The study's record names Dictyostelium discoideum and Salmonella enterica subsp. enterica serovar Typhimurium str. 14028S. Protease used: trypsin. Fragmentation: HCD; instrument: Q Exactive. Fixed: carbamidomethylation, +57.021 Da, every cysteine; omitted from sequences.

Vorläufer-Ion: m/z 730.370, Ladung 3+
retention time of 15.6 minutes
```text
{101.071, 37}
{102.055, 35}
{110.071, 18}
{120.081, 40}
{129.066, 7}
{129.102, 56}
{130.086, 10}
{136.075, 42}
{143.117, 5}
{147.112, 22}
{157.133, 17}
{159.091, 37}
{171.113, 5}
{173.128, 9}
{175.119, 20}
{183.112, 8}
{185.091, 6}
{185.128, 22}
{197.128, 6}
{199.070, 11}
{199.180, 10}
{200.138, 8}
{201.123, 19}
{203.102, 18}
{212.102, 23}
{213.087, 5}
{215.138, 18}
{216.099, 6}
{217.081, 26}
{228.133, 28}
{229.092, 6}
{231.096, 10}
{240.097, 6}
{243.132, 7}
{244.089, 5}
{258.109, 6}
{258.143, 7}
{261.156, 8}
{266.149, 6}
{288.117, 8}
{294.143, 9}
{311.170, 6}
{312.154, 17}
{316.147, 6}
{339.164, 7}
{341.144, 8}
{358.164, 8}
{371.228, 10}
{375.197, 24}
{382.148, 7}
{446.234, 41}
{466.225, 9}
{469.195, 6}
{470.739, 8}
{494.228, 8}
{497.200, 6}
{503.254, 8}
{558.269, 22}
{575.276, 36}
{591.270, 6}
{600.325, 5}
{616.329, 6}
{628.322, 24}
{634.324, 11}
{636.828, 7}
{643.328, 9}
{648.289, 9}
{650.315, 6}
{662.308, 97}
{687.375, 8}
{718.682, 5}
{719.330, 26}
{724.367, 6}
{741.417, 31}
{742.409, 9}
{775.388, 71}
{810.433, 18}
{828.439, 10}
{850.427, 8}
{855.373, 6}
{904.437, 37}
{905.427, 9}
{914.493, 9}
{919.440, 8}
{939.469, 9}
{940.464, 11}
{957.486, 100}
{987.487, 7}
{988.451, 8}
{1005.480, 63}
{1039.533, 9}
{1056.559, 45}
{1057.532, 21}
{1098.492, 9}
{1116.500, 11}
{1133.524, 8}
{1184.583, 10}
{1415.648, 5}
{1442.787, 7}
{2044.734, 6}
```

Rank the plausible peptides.
KLEQELSEVQTQ[Deamidated]LSEANNK
Probability correct: 0.99

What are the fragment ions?
147.11 → y1
261.16 → y2
375.20 → y3
446.23 → y4
575.28 → y5
662.31 → y6
775.39 → y7
904.44 → y8
1005.48 → y9
503.25 → y9²⁺
1133.52 → y10
371.23 → b3
628.32 → b5
741.42 → b6
828.44 → b7
957.49 → b8
1056.56 → b9
643.33 → b11²⁺
129.10 → y1-H2O
130.09 → y1-NH3
987.49 → y9-H2O
988.45 → y9-NH3
1116.50 → y10-NH3
558.27 → y10-H2O²⁺
810.43 → b7-H2O
939.47 → b8-H2O
940.46 → b8-NH3
470.74 → b8-NH3²⁺
1039.53 → b9-NH3
634.32 → b11-H2O²⁺
724.37 → parent-H2O³⁺
173.13 → internal-LS-CO
183.11 → internal-LS-H2O
199.07 → internal-SE-H2O
200.14 → internal-VQ-CO
201.12 → internal-LS
203.10 → internal-TQ[Deamidated]-CO
213.09 → internal-TQ[Deamidated]-H2O
215.14 → internal-LE-CO
217.08 → internal-SE
228.13 → internal-VQ
229.09 → internal-NN
231.10 → internal-TQ[Deamidated]
240.10 → internal-EQ-H2O
243.13 → internal-LE
258.11 → internal-EQ
288.12 → internal-SEA
316.15 → internal-SEV
101.07 → immonium Q
102.06 → immonium E

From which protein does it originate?
Myosin-2 heavy chain (mhcA, P08799, Dictyostelium discoideum), residues 1231 to 1249.

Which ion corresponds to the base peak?
The signal at m/z 957.486 is annotated b8: the first 8 residues (KLEQELSE), charge 1+.

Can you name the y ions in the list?
y1, y2, y3, y4, y5, y6, y7, y8, y9 and y10.

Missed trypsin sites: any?
The chain stayed uncut after K1, which makes 1.